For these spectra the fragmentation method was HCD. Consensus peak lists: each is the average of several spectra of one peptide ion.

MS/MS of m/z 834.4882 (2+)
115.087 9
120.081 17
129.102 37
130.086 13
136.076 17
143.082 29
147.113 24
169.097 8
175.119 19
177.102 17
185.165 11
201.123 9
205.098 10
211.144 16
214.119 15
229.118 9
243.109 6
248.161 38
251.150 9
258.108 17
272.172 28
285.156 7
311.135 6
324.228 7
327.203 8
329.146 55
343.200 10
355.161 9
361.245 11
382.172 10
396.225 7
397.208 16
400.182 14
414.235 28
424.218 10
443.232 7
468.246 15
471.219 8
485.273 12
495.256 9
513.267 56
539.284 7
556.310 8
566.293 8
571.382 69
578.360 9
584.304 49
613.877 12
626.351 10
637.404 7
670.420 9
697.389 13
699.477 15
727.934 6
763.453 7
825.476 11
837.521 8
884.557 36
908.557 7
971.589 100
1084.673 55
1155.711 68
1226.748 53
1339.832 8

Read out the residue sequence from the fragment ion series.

With m/z 834.4882 and charge 2+, the precursor has a neutral mass of 1666.962 Da.

We read the y series from the C-terminus, starting from water plus a proton (19.018):
y1 147.113: +128.095 = K
y2 248.161: +101.048 = T
y3 361.245: +113.084 = L/I
y5 571.382: +210.137 = a mass that would fit L/I + P
y6 699.477: +128.095 = K
y8 884.557: +185.080 = a mass that would fit A + N, or G + Q
y9 971.589: +87.032 = S
y10 1084.673: +113.084 = L/I
y11 1155.711: +71.038 = A
y12 1226.748: +71.037 = A
y13 1339.832: +113.084 = L/I
Remainder from the last y ion to MH+: 328.14 = unidentified residues

b-ion series, N-terminus onward, starting at 1.007 (a proton):
b2 143.082: +142.075 = perhaps A + A
b3 214.119: +71.037 = A
b4 329.146: +115.027 = D
b6 513.267: +184.121 = a mass that would fit A + L/I
b7 584.304: +71.037 = A
b8 697.389: +113.085 = L/I

These steps get as far as <gap 142.075>ADLAALS<gap 185.080>K<gap 210.137>LTK, leaving the gaps open. I and L are not distinguished.

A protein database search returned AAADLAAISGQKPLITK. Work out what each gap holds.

142.075 Da is AA, whose residues add up to 142.074.
185.080 Da is GQ, whose residues add up to 185.080.
210.137 Da is PL, whose residues add up to 210.137.
Its calculated mass is 1666.962 Da, and the precursor gives 1666.962.

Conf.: near certain, 99%
Labelled peaks: 115.087 a2 | 129.102 y1-H2O | 130.086 y1-NH3 | 143.082 b2 | 147.113 y1 | 201.123 internal-IS | 211.144 internal-PL | 214.119 b3 | 229.118 internal-DL | 248.161 y2 | 258.108 internal-AAD | 311.135 b4-H2O | 324.228 internal-PLI | 329.146 b4 | 343.200 internal-AAIS | 361.245 y3 | 424.218 b5-H2O | 485.273 a6 | 495.256 b6-H2O | 513.267 b6 | 556.310 a7 | 566.293 b7-H2O | 571.382 y5 | 578.360 y11²⁺ | 584.304 b7 | 613.877 y12²⁺ | 670.420 y13²⁺ | 697.389 b8 | 699.477 y6 | 727.934 y14²⁺ | 763.453 y15²⁺ | 825.476 prec-H2O²⁺ | 884.557 y8 | 971.589 y9 | 1084.673 y10 | 1155.711 y11 | 1226.748 y12 | 1339.832 y13